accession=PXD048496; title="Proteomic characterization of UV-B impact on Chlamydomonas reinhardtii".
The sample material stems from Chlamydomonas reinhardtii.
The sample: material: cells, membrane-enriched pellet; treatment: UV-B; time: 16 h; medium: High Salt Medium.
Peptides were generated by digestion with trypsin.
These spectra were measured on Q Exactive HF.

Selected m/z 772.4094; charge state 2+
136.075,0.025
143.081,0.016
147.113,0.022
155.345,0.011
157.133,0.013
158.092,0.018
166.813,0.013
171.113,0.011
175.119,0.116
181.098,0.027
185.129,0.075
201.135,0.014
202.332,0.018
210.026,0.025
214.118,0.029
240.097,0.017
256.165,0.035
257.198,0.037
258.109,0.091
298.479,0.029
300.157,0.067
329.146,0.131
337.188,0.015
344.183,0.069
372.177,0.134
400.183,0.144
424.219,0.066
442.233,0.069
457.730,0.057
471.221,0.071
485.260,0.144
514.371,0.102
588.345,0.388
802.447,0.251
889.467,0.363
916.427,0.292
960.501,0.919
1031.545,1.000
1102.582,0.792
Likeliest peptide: AAIDAAAASVDTQLAR - confident, 99%
Mods: none
Theoretical neutral mass: 1542.8002 Da
Precursor error: +2.6 ppm
Intensity explained: 78%
Bonds covered: 9 of 15
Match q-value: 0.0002
Protein: Photolyase/cryptochrome alpha/beta domain-containing protein (CHLRE_13g586350v5, A0A2K3D0R8)
Residues: 351-366
Fragment annotation:
136.075,0.025 ?
143.081,0.016 b2
147.113,0.022 ?
155.345,0.011 ?
157.133,0.013 internal AI-28
158.092,0.018 y1-17
166.813,0.013 ?
171.113,0.011 ?
175.119,0.116 y1
181.098,0.027 ?
185.129,0.075 internal AI
201.135,0.014 ?
202.332,0.018 ?
210.026,0.025 ?
214.118,0.029 internal AAA
240.097,0.017 ?
256.165,0.035 b3
257.198,0.037 ?
258.109,0.091 internal DAA
298.479,0.029 ?
300.157,0.067 internal AID
329.146,0.131 internal DAAA
337.188,0.015 ?
344.183,0.069 ?
372.177,0.134 ?
400.183,0.144 ?
424.219,0.066 b5-18
442.233,0.069 b5
457.730,0.057 ?
471.221,0.071 ?
485.260,0.144 ?
514.371,0.102 ?
588.345,0.388 y5
802.447,0.251 y7
889.467,0.363 y8
916.427,0.292 ?
960.501,0.919 y9
1031.545,1.000 y10
1102.582,0.792 y11